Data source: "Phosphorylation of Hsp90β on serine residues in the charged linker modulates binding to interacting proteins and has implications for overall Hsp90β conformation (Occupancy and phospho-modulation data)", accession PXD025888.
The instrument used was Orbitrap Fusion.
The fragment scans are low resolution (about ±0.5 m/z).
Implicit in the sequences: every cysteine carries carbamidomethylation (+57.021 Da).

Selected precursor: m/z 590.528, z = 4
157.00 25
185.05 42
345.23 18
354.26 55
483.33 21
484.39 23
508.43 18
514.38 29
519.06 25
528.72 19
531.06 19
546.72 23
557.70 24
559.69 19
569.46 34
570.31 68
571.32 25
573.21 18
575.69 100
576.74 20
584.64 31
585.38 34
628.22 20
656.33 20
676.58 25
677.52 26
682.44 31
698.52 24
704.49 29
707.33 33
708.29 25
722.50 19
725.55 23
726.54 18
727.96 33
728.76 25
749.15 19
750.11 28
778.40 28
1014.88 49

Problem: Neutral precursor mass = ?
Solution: The m/z less the proton mass (1.00728), all multiplied by 4, is 2358.083 Da.

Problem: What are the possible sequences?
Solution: IAM(ox)ENDDGR(+10)TEEEK(+8)HSAVQR(+10) (0.99)

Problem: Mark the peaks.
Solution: y_5+ at 570.31; y_6++ at 354.26; y_17++ or b_18-H2O++ at 1014.88; y_1+ or b_2+ at 185.05; y_6+ at 707.33; y_13++ at 778.40; y_5+ iso1 at 571.32; y_13+++ at 519.06; a_2+ or y_2++ at 157.00; y_4+ at 483.33

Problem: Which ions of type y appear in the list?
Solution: y4, y5, y6 and y13.